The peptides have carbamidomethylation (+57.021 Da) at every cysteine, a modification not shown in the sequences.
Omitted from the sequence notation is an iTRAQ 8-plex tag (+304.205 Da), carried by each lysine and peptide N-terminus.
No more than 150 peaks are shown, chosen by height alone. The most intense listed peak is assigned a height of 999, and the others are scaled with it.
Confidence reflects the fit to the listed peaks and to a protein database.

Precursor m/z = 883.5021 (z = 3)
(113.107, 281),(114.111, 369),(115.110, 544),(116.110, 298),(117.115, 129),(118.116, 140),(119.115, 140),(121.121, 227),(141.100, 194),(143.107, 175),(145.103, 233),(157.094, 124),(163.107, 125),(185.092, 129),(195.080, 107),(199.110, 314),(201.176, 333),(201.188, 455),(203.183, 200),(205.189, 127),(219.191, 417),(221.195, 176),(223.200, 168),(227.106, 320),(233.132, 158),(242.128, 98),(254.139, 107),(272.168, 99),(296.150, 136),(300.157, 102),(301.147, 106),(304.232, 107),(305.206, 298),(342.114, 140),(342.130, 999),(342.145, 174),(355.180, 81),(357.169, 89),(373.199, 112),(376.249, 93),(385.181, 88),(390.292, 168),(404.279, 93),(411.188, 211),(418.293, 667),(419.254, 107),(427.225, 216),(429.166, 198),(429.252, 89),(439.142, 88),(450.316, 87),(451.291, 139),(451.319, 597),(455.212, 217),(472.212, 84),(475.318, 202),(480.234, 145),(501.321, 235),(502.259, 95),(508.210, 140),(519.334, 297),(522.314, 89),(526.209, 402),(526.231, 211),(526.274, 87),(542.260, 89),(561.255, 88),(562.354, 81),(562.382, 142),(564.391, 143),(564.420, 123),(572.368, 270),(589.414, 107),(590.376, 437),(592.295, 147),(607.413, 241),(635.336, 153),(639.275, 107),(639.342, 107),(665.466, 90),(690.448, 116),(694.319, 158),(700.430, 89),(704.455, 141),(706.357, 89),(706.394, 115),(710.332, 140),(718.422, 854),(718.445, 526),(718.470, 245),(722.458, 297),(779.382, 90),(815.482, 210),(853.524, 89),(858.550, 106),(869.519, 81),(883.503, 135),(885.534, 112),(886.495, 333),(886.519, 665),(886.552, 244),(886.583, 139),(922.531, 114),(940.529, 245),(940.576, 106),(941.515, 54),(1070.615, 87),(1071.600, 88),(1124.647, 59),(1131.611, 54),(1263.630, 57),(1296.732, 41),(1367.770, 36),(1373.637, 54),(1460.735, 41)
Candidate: LTAQPAPSPEDLALSMGTIK
Confidence in the match: 0.99
Modified residues: only the fixed ones
Chemical formula: C103[13C]14H198N28[15N]2O36S
Monoisotopic mass: 2647.4716 Da
Error: +4.9 ppm
Intensity explained: 38%
Backbone bonds with an ion: 13 of 19
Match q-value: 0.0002
Measured neutral mass: 2647.484 Da
Matched peaks: 113.107 tag reporter, 114.111 tag reporter, 115.110 tag reporter, 116.110 tag reporter, 117.115 tag reporter, 118.116 tag reporter, 119.115 tag reporter, 121.121 tag reporter, 301.147 int(TAQ), 390.292 a1, 418.293 b1, 451.319 y1, 455.212 int(PEDL), 501.321 b2-H2O, 519.334 b2, 526.209 int(PSPED), 562.382 a3, 564.391 y2, 572.368 b3-H2O, 590.376 b3, 700.430 b4-H2O, 704.455 y4-H2O, 718.445 b4, 722.458 y4, 815.482 b5, 853.524 y5, 869.519 b6-NH3, 886.519 b6, 922.531 y6-H2O, 940.529 y6, 1070.615 b8, 1124.647 y8

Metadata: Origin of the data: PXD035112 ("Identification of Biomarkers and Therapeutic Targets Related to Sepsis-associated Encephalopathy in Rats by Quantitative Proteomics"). The analysed material came from Rattus norvegicus. Experimental condition: strain: Sprague-Dawley; material: whole brain tissue; time: 24 h after surgery; mixed groups: cecal ligation and puncture sepsis and sham surgery. For digestion, trypsin was used. Data were collected on TripleTOF 5600.